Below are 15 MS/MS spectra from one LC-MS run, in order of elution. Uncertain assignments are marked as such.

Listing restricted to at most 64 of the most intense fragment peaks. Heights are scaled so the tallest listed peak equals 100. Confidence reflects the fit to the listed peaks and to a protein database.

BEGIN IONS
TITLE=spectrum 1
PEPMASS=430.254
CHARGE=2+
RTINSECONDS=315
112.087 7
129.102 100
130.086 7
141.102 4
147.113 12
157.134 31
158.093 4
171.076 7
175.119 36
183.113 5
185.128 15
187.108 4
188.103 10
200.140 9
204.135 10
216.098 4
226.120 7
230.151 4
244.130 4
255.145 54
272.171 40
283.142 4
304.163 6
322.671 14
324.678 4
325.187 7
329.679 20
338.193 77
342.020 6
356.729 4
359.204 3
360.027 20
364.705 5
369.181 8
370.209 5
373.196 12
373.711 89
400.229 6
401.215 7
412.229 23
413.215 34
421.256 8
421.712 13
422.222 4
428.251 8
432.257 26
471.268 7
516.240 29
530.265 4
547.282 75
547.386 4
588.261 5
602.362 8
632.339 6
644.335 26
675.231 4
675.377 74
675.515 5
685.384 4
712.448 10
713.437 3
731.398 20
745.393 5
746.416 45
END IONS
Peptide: LAKDKER - 0.99
Fragment matches:
* 112.087 = immonium R-NH3
* 157.134 = a2
* 158.093 = y1-NH3
* 175.119 = y1
* 185.128 = b2
* 200.140 = int. AK
* 244.130 = int. KD
* 304.163 = y2
* 329.679 = y5-NH3^2
* 338.193 = y5^2
* 364.705 = y6-H2O^2
* 373.711 = y6^2
* 428.251 = b4
* 432.257 = y3
* 547.282 = y4
* 675.377 = y5
* 685.384 = b6
* 746.416 = y6
Likely co-fragmented peptide: NTKDEPR (2+), giving b2 216.098, y2 272.171, y3 401.215, y4 516.240, b5 588.261, y5 644.335

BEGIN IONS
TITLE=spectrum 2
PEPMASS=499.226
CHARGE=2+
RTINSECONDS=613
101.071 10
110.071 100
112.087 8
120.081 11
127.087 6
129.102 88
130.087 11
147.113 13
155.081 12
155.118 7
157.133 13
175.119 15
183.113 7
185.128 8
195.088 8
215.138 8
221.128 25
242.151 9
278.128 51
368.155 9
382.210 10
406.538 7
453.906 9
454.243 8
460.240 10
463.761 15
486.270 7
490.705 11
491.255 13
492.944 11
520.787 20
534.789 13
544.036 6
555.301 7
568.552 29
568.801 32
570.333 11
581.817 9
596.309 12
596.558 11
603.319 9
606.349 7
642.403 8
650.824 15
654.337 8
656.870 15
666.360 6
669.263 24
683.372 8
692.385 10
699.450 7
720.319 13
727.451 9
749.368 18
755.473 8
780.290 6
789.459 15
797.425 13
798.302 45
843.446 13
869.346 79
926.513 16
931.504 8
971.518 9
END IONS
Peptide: KAEFEDCR - 0.99
Fragment matches:
* 112.087 = immonium R-NH3
* 120.081 = immonium F
* 175.119 = y1
* 183.113 = b2-NH3
* 278.128 = y2
* 490.705 = precursor-NH3^2
* 669.263 = y5
* 720.319 = b6
* 780.290 = y6-H2O
* 798.302 = y6
* 869.346 = y7

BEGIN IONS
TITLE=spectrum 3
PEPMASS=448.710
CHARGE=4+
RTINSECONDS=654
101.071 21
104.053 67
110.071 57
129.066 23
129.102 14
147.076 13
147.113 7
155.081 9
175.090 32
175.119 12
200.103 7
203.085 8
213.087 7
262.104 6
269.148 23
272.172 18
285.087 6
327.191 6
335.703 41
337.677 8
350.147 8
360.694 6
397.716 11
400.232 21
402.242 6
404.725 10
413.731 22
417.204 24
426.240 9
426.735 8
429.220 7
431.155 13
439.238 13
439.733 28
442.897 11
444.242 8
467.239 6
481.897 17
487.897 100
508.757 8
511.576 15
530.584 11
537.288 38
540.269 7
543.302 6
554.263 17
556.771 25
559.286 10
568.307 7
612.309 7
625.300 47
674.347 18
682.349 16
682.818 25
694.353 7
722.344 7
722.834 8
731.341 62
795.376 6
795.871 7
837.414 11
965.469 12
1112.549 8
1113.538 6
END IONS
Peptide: MAGAPDHFQYHHQPR - 0.99
Fragment matches:
* 101.071 = immonium Q
* 104.053 = immonium M
* 110.071 = immonium H
* 129.066 = int. AG
* 175.090 = a2
* 175.119 = y1
* 200.103 = int. AGA
* 203.085 = b2
* 213.087 = int. PD
* 269.148 = y4^2
* 272.172 = y2
* 337.677 = y5^2
* 350.147 = int. PDH
* 400.232 = y3
* 417.204 = y9^3
* 487.897 = y11^3
* 511.576 = y12^3
* 530.584 = y13^3
* 537.288 = y4
* 554.263 = y14^3
* 556.771 = y8^2
* 625.300 = y9^2
* 674.347 = y5
* 682.818 = y10^2
* 722.344 = y11-H2O^2
* 722.834 = y11-NH3^2
* 731.341 = y11^2
* 795.376 = y13^2
* 795.871 = y13^2 iso1
* 837.414 = y6
* 965.469 = y7
* 1112.549 = y8

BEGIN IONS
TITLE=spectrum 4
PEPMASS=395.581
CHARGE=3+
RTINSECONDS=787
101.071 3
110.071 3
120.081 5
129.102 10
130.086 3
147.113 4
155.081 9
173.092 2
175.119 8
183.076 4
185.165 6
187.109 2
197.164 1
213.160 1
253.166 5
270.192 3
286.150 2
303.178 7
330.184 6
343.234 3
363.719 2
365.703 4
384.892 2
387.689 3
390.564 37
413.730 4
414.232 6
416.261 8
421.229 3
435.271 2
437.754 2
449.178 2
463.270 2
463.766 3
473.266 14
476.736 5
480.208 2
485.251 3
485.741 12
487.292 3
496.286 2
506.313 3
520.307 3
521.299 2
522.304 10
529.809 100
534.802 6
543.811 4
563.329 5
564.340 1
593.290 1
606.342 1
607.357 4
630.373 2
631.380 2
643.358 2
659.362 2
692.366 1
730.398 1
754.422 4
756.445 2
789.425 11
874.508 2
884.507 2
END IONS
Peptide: VIVDKSTVPVK - 0.90
Fragment matches:
* 129.102 = y1-H2O
* 130.086 = y1-NH3
* 147.113 = y1
* 185.165 = a2
* 213.160 = b2
* 343.234 = y3
* 630.373 = y6
Likely co-fragmented peptide: EAQEAHSFIR (3+), giving y1 175.119, y3 435.271, y4 522.304, y5 659.362, y6 730.398

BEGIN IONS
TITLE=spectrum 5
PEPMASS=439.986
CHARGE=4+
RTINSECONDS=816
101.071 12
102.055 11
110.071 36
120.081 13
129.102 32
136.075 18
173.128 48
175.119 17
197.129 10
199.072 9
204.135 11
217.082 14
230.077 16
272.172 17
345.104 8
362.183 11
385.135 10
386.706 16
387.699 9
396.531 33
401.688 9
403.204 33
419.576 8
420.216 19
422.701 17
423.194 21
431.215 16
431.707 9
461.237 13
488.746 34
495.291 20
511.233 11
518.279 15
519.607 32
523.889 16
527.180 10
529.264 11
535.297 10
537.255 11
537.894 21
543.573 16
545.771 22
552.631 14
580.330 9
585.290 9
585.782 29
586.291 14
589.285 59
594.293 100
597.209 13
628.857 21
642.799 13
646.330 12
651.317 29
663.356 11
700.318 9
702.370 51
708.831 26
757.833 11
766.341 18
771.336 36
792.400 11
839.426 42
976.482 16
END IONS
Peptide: TVGRDEKTDFLYKGK - 0.90
Fragment matches:
* 102.055 = immonium E
* 120.081 = immonium F
* 129.102 = y1-H2O
* 136.075 = immonium Y
* 173.128 = a2
* 204.135 = y2
* 495.291 = y4
* 519.607 = y13^3
* 529.264 = b5
* 552.631 = y14^3
Likely co-fragmented peptide: INDDNPNHHLWNNR (4+), giving y1 175.119, y3 403.204, y4 589.285, y5 702.370, y6 839.426, y7 976.482

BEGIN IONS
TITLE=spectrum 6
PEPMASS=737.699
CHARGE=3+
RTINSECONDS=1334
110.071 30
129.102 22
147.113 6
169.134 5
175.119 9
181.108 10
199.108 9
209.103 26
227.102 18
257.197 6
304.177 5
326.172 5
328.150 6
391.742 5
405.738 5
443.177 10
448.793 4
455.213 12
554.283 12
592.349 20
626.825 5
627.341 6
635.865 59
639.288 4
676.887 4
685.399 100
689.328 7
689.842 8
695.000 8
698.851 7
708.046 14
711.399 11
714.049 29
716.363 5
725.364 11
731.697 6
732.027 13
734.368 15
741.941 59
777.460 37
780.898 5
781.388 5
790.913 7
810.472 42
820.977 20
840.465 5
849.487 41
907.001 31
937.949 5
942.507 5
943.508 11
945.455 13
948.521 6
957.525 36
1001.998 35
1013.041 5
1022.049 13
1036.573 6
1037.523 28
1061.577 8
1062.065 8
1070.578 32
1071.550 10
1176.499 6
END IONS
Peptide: HALAEEERDLLERQNMEK - 0.90
Fragment matches:
* 110.071 = immonium H
* 129.102 = y1-H2O
* 147.113 = y1
* 181.108 = a2
* 209.103 = b2
* 304.177 = b3-H2O
* 716.363 = y11^2
* 731.697 = precursor-H2O^3
* 732.027 = precursor-NH3^3
* 780.898 = y12^2
* 945.455 = y15^2
* 1001.998 = y16^2
* 1037.523 = y17^2

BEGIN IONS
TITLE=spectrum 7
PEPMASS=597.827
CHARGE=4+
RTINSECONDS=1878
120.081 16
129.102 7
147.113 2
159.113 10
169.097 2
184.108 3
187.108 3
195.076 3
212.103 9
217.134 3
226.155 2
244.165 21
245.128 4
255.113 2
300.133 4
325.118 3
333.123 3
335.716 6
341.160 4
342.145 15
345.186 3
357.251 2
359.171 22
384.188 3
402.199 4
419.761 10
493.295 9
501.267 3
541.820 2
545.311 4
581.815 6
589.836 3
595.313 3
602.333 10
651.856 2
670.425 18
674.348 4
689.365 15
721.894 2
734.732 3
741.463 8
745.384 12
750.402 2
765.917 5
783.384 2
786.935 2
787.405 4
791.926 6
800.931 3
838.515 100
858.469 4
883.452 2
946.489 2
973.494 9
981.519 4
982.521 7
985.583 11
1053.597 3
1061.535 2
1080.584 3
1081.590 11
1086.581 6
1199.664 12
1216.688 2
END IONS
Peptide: SVTRTEALDLIKDGTVSGGMIPK - 0.99
Fragment matches:
* 129.102 = y1-H2O
* 147.113 = y1
* 159.113 = a2
* 169.097 = b2-H2O
* 187.108 = b2
* 226.155 = y2-H2O
* 244.165 = y2
* 333.123 = int. SGGM
* 345.186 = y7^2
* 357.251 = y3
* 402.199 = int. KDGT
* 595.313 = y12^2
* 602.333 = y6
* 651.856 = y13^2
* 674.348 = b6
* 689.365 = y7
* 721.894 = b13^2
* 734.732 = y21^3
* 745.384 = b7
* 750.402 = b14^2
* 765.917 = y15^2
* 791.926 = b15-H2O^2
* 800.931 = b15^2
* 858.469 = b8
* 973.494 = b9
* 1061.535 = y11
* 1086.581 = b10
* 1199.664 = b11

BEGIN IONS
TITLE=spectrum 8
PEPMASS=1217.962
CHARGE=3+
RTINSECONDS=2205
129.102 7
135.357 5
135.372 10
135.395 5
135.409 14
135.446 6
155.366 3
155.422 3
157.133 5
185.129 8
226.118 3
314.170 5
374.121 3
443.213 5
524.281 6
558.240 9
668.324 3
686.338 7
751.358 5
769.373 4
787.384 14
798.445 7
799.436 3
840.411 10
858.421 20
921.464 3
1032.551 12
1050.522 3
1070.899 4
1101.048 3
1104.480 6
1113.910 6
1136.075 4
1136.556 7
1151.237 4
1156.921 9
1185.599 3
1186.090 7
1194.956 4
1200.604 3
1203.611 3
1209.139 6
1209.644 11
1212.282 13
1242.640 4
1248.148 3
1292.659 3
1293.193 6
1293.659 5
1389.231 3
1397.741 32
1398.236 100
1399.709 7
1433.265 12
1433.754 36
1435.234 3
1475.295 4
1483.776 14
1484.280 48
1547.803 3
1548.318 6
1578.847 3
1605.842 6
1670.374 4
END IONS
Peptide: ALEEDKTAPITLVATQEVNGRQEPFITYTFNR - 0.90
Fragment matches:
* 157.133 = a2
* 185.129 = b2
* 314.170 = b3
* 374.121 = int. EED
* 443.213 = b4
* 558.240 = b5
* 668.324 = b6-H2O
* 686.338 = b6
* 769.373 = b7-H2O
* 787.384 = b7
* 840.411 = b8-H2O
* 858.421 = b8
* 921.464 = y15^2
* 1136.075 = y19^2
* 1185.599 = y20^2
* 1186.090 = y20^2 iso1
* 1212.282 = precursor-NH3^3
* 1292.659 = y22^2
* 1389.231 = y24-NH3^2
* 1397.741 = y24^2
* 1398.236 = y24^2 iso1
* 1433.265 = y25^2
* 1483.776 = y26^2
* 1547.803 = y27^2

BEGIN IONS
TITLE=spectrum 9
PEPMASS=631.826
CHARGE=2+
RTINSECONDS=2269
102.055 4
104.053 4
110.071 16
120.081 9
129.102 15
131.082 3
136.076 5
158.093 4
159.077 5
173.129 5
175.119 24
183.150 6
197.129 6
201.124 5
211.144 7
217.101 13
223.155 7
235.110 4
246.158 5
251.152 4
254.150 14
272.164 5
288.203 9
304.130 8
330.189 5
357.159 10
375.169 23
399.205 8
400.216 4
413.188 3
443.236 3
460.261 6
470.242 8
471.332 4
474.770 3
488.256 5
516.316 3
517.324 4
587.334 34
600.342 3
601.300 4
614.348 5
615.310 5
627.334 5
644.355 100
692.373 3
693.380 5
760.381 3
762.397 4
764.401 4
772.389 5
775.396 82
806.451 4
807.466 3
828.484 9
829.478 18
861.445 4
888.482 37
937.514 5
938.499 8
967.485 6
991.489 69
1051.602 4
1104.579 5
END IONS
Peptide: ASICLMGPLMAR - 0.99
Fragment matches:
* 104.053 = immonium M
* 131.082 = a2
* 158.093 = y1-NH3
* 159.077 = b2
* 173.129 = int. SI-CO
* 175.119 = y1
* 183.150 = int. PL-CO
* 201.124 = int. SI
* 211.144 = int. PL
* 217.101 = int. IC
* 246.158 = y2
* 254.150 = b3-H2O
* 272.164 = b3
* 357.159 = b4-H2O
* 375.169 = b4
* 399.205 = int. LMGP
* 460.261 = a5
* 470.242 = b5-H2O
* 488.256 = b5
* 587.334 = y5
* 627.334 = y6-NH3
* 644.355 = y6
* 775.396 = y7
* 888.482 = y8
* 991.489 = y9
* 1104.579 = y10

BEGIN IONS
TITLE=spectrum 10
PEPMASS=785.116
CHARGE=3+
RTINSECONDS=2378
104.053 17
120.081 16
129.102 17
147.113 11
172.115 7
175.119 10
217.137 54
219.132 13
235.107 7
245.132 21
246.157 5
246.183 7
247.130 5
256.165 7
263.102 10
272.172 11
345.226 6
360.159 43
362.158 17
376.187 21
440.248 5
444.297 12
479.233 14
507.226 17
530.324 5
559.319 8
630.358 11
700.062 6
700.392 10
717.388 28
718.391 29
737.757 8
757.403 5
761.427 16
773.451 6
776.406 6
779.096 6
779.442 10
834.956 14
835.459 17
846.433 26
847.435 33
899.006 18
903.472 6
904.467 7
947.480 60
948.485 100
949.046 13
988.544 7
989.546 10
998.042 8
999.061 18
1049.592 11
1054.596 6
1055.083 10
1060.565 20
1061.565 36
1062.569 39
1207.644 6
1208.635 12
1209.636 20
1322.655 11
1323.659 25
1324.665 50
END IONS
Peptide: AALTTVKFPGFSRDIVSFGLVK - 0.90
Fragment matches:
* 120.081 = immonium F
* 129.102 = y1-H2O
* 147.113 = y1
* 246.183 = y2
* 256.165 = b3
* 440.248 = b5-H2O
* 700.062 = y19^3
* 700.392 = y19^3 iso1
* 737.757 = y20^3
* 761.427 = y14^2
* 779.096 = precursor-H2O^3
* 779.442 = precursor-NH3^3
* 834.956 = y15^2
* 835.459 = y15^2 iso1
* 899.006 = y16^2
* 998.042 = b19^2
* 999.061 = y18^2
* 1049.592 = y19^2
* 1054.596 = b20^2
Likely co-fragmented peptide: MIDFLTESADVVAR (2+), giving y1 175.119, b2 245.132, y2 246.157, y3 345.226, b3 360.159, y4 444.297, b4 507.226, y5 559.319, y6 630.358, y7 717.388, y8 846.433, y9 947.480, y10 1060.565, y12 1322.655

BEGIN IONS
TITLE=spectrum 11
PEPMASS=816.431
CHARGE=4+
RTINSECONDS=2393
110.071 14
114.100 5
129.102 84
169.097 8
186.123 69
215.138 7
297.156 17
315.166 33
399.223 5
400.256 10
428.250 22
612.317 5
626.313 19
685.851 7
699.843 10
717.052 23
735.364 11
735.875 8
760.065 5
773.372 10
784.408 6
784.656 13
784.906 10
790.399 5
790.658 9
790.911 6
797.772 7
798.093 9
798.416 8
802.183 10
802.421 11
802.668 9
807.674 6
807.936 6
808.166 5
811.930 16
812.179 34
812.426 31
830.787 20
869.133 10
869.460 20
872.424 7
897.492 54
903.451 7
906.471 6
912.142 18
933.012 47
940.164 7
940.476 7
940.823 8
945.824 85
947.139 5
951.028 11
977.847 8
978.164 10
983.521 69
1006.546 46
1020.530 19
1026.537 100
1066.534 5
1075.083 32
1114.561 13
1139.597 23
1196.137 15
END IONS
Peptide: GKEITEDVLEHFAPVIFREAENRVHAQK - 0.90
Fragment matches:
* 110.071 = immonium H
* 129.102 = y1-H2O
* 169.097 = b2-NH3
* 186.123 = b2
* 215.138 = int. IT
* 297.156 = b3-H2O
* 315.166 = b3
* 400.256 = a4
* 428.250 = b4
* 626.313 = b11^2
* 699.843 = b12^2
* 717.052 = y18^3
* 735.364 = b13^2
* 760.065 = y19^3
* 773.372 = b7
* 790.911 = y13-NH3^2
* 797.772 = y20^3
* 811.930 = precursor-H2O^4
* 812.179 = precursor-NH3^4
* 812.426 = precursor-NH3^4 iso1
* 830.787 = y21^3
* 869.133 = y22^3
* 869.460 = y22^3 iso1
* 872.424 = b8
* 897.492 = y15^2
* 912.142 = y23^3
* 933.012 = y16^2
* 945.824 = y24^3
* 983.521 = y25^3
* 1006.546 = y17^2
* 1026.537 = y26^3
* 1075.083 = y18^2
* 1114.561 = b10
* 1139.597 = y19^2
* 1196.137 = y20^2

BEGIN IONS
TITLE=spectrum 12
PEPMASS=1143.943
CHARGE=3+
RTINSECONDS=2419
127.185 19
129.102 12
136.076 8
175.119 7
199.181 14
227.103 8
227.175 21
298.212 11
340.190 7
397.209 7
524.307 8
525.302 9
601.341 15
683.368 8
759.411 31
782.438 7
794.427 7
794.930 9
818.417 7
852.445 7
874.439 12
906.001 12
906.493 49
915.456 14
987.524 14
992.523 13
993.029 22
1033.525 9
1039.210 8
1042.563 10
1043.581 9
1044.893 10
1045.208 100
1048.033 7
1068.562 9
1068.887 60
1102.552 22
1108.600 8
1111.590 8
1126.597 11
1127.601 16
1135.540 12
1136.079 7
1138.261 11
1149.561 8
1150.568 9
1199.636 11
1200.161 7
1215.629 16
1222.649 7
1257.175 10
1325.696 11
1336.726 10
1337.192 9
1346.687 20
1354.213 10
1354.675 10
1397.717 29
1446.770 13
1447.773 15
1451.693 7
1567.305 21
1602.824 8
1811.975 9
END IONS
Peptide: IIAPEISGHDATLQPAIDKIMIDLDGTPNKSR - 0.90
Fragment matches:
* 175.119 = y1
* 199.181 = a2
* 227.175 = b2
* 298.212 = b3
* 397.209 = int. PAID
* 524.307 = b5
* 525.302 = int. PAIDK
* 601.341 = y5
* 759.411 = y7
* 794.427 = y14^2
* 794.930 = y14^2 iso1
* 874.439 = y8
* 987.524 = y9
* 992.523 = y18^2
* 993.029 = y18^2 iso1
* 1033.525 = b10
* 1042.563 = b20^2
* 1048.033 = y19-NH3^2
* 1102.552 = y10
* 1138.261 = precursor-NH3^3
* 1215.629 = y11
* 1346.687 = y12
* 1446.770 = b14
* 1447.773 = b14 iso1

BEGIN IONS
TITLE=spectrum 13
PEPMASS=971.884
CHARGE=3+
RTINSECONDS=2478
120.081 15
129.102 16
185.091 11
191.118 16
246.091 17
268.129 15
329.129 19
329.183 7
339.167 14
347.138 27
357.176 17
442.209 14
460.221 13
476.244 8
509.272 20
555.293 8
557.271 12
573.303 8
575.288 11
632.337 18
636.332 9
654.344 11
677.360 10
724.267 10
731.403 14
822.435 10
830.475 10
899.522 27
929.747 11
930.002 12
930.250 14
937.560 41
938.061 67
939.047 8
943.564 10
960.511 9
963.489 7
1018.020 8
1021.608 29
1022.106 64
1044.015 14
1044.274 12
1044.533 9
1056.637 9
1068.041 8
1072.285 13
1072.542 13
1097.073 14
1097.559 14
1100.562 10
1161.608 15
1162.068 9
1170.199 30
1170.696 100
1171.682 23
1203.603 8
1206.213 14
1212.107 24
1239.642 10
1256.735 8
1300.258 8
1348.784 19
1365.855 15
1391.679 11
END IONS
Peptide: AFPSTAPSLPAPPEGKPLVILVVGVNGTGK - 0.90
Fragment matches:
* 120.081 = immonium F
* 129.102 = y1-H2O
* 191.118 = a2
* 357.176 = int. PSTA
* 476.244 = y5
* 509.272 = int. PPEGK
* 557.271 = b6-H2O
* 575.288 = b6
* 632.337 = y7
* 731.403 = y8
* 830.475 = y9
* 937.560 = y19^2
* 938.061 = y19^2 iso1
* 943.564 = y10
* 1021.608 = y21^2
* 1022.106 = y21^2 iso1
* 1056.637 = y11
* 1170.199 = y24^2
* 1365.855 = y14

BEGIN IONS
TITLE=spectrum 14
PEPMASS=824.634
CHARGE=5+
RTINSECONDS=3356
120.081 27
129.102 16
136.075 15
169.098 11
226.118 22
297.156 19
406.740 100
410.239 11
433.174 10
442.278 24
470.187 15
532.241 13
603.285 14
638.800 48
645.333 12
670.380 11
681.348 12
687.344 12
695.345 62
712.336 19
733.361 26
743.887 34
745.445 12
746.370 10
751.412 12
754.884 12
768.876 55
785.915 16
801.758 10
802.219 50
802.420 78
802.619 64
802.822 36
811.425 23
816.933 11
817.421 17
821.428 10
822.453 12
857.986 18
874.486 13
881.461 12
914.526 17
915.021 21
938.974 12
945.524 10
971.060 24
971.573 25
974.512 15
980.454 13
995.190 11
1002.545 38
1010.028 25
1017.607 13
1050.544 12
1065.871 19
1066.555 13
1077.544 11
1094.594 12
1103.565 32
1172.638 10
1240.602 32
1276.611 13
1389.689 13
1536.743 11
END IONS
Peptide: IPAEDWEALLESLHLSPSSLGLQMWKFLDVRDPAVR - 0.60
Fragment matches:
* 120.081 = immonium F
* 406.740 = y7^2
* 442.278 = y4
* 712.336 = b6
* 751.412 = y12^2
* 816.933 = y13^2

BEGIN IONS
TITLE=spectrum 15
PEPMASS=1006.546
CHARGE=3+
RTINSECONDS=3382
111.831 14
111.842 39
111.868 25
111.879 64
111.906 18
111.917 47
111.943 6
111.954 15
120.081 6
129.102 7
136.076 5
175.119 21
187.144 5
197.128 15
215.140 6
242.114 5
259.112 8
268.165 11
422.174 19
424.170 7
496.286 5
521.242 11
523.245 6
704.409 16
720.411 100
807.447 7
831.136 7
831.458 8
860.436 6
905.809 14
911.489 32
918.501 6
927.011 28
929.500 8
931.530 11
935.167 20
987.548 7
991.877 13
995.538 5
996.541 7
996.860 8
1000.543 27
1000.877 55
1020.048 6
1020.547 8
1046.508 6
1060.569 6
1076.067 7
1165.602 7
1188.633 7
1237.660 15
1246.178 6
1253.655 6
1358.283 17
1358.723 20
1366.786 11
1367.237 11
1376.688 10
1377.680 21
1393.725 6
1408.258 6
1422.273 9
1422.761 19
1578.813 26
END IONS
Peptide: LTAPGSPLLEADRAADYILSRFFPQLR - 0.90
Fragment matches:
* 120.081 = immonium F
* 136.076 = immonium Y
* 175.119 = y1
* 187.144 = a2
* 197.128 = b2-H2O
* 215.140 = b2
* 242.114 = int. PGS
* 268.165 = b3-H2O
* 496.286 = y4-NH3
* 720.411 = y11^2
* 807.447 = y6
* 911.489 = y24^3
* 918.501 = y15-NH3^2
* 927.011 = y15^2
* 935.167 = y25^3
* 1000.543 = precursor-H2O^3
* 1000.877 = precursor-NH3^3
* 1020.048 = y17^2
* 1020.547 = y17^2 iso1
* 1165.602 = b12
* 1188.633 = y20-H2O^2
* 1237.660 = y21-NH3^2
* 1246.178 = y21^2
* 1393.725 = y25-NH3^2
* 1422.273 = b26^2
* 1578.813 = b16

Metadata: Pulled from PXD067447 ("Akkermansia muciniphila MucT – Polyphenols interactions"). This one is from Akkermansia muciniphila ATCC BAA-835. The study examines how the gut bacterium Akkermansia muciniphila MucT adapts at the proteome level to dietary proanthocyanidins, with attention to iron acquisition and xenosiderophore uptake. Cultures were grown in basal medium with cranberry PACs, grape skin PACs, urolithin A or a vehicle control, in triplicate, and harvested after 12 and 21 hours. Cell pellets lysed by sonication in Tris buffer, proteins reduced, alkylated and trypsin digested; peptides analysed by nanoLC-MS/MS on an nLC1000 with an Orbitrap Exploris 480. Recorded for this sample: strain: MucT (ATCC BAA-835); material: cells; medium: basal medium; treatment: vehicle control; time: 12 h. The digestion used trypsin. Instrument: Orbitrap Exploris 480, HCD.